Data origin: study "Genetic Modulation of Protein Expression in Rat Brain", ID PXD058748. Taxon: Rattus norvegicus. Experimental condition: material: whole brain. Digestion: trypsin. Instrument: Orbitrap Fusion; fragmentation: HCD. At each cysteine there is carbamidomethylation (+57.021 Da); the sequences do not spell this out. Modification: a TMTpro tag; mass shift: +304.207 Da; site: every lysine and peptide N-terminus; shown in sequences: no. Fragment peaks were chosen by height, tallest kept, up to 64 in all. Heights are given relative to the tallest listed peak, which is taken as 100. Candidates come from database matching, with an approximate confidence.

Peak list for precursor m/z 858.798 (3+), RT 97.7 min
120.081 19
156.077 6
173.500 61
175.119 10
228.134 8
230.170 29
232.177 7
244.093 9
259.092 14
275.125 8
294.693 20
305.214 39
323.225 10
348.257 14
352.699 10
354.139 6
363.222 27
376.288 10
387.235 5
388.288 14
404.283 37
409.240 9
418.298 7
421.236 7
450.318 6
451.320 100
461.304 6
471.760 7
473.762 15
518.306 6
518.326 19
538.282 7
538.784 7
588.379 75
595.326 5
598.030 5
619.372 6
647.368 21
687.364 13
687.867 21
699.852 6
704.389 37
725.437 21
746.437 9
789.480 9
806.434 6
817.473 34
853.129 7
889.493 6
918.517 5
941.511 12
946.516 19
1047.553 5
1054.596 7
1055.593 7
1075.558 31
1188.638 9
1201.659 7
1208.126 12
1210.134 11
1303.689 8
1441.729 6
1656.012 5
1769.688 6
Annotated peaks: y1+ +K = 451.320; y2+ +H = 588.379; y2++ = 294.693; y3+ +H = 725.437; y3++ = 363.222; y5+ +TD = 941.511; y6+ +L = 1054.596; y7+ +F = 1201.659; b1+ +V = 404.283; b2+ +N = 518.326; b3+ +E = 647.368; b4+ +G = 704.389; b5+ +L = 817.473; b6+ +E = 946.516; b7+ +E = 1075.558; b8+ +I = 1188.638; b4-NH3+ = 687.364; a1+ = 376.288; a3+ = 619.372; a5+ = 789.480; a6+ = 918.517; parent-NH3+++ = 853.129; int(IN) = 228.134; int(NE) = 244.093; int(EE) = 259.092; int(HH) = 275.125; int(TDH) = 354.139; immonium F = 120.081; cleaved tag = 305.214; y6+ M+1 = 1055.593
Leading candidate: VNEGLEEINAFLTDHHK
Estimated probability: 0.99
Modifications: only the fixed ones
Molecular formula: C102[13C]14H182N26[15N]4O35
Monoisotopic mass: 2573.3735 Da
Explained intensity: 64%
Cleavages seen: 14 of 16
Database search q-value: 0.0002
Measured neutral mass: 2573.372 Da